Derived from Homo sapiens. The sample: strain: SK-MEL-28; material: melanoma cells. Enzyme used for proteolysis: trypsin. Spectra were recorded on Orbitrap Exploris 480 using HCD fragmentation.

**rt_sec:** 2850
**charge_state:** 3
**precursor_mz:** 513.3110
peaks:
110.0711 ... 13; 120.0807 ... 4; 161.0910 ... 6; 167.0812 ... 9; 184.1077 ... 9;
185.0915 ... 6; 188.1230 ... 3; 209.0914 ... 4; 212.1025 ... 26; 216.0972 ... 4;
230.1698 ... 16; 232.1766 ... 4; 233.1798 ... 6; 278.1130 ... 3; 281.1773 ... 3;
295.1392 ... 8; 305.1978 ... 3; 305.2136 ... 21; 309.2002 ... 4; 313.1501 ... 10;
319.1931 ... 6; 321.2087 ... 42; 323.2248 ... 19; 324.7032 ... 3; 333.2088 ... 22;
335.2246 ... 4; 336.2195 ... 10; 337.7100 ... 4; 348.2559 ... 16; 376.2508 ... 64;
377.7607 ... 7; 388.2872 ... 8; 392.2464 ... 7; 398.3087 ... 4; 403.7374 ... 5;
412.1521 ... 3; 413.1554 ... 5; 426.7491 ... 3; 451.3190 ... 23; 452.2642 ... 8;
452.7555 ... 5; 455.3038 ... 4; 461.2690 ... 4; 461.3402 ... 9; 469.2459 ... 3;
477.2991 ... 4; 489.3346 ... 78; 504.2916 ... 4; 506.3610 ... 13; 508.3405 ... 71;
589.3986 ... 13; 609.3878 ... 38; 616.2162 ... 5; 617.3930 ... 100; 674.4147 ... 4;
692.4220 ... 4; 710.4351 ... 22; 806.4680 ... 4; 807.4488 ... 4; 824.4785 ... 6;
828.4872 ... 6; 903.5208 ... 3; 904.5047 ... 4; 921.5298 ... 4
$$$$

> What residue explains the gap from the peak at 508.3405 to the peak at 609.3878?
The residue mass of threonine (T) is 101.0477, which matches the gap of 101.0473.

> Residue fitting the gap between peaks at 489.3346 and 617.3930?
The gap equals 128.0584 and corresponds to glutamine (Q), which has a residue mass of 128.0586.

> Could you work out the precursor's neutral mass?
A neutral mass of 1536.911 Da follows from (m/z − 1.00728) × 3.

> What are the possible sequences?
#1 (+304.21)-AIQPNTTGK(+304.21): 99%

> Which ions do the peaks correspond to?
m/z 184.1077: int PN-CO
m/z 212.1025: int PN
m/z 216.0972: int NT
m/z 295.1392: int PNT-H2O
m/z 305.1978: y3++
m/z 305.2136: whole tag
m/z 313.1501: int PNT
m/z 348.2559: a1
m/z 376.2508: b1
m/z 403.7374: y5-H2O++
m/z 451.3190: y1
m/z 452.2642: y6-H2O++
m/z 452.7555: y6-NH3++
m/z 461.2690: y6++
m/z 461.3402: a2
m/z 489.3346: b2
m/z 508.3405: y2
m/z 589.3986: a3
m/z 609.3878: y3
m/z 617.3930: b3
m/z 692.4220: y4-H2O
m/z 710.4351: y4
m/z 806.4680: y5-H2O
m/z 807.4488: y5-NH3
m/z 824.4785: y5
m/z 828.4872: b5
m/z 903.5208: y6-H2O
m/z 904.5047: y6-NH3
m/z 921.5298: y6

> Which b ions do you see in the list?
b1, b2, b3 and b5.

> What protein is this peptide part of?
Moesin (MSN, P26038), residues 19 to 27; it is shared, with other genes numbering 2.

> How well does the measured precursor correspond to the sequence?
Against the calculated m/z of 513.3113, the error is -0.6 ppm.

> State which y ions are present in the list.
y1, y2, y3, y4, y5 and y6.